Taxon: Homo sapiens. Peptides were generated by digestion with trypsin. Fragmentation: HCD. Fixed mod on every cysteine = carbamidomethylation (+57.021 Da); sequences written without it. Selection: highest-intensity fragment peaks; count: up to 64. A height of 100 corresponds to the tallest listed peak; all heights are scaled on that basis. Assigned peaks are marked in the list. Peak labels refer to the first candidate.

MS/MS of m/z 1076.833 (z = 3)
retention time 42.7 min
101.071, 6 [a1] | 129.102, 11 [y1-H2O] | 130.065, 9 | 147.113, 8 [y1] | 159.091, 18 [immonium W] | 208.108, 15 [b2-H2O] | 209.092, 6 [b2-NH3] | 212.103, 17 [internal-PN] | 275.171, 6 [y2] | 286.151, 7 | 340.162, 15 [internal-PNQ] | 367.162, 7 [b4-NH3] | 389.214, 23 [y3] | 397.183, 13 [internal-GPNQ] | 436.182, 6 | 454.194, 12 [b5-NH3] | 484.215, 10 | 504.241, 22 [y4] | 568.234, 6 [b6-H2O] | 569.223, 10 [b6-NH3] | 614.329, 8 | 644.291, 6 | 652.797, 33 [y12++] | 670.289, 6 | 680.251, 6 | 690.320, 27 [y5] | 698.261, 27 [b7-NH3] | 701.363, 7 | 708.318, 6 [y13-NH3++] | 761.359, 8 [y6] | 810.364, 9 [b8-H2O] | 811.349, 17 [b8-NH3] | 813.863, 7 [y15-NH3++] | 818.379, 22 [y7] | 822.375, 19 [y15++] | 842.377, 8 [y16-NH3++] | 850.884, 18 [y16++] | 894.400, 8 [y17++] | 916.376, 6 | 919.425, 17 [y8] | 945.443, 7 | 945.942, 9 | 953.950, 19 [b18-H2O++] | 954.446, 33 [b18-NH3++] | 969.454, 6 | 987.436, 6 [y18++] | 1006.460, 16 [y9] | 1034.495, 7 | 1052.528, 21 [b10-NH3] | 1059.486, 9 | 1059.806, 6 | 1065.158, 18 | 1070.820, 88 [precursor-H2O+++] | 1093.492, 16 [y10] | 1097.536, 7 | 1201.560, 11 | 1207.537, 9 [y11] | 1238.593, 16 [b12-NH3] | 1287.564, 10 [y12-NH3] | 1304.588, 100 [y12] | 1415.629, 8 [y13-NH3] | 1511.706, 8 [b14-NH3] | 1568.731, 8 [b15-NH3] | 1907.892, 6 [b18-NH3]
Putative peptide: QPTGSDELKIGEWSGPNQPNSSTGAWDNQK (high)
Modified residues: none; Chemical formula: C137H206N40O51; Calculated mass: 3227.4756 Da; Matched intensity: 84%; Backbone bonds with an ion: 16 of 29; From protein: Trinucleotide repeat-containing gene 6B protein (TNRC6B, Q9UPQ9); Protein positions: 513-542; Protein's organism: Homo sapiens; Order not fixed by the main ion series: Q1-E12, P16-Q18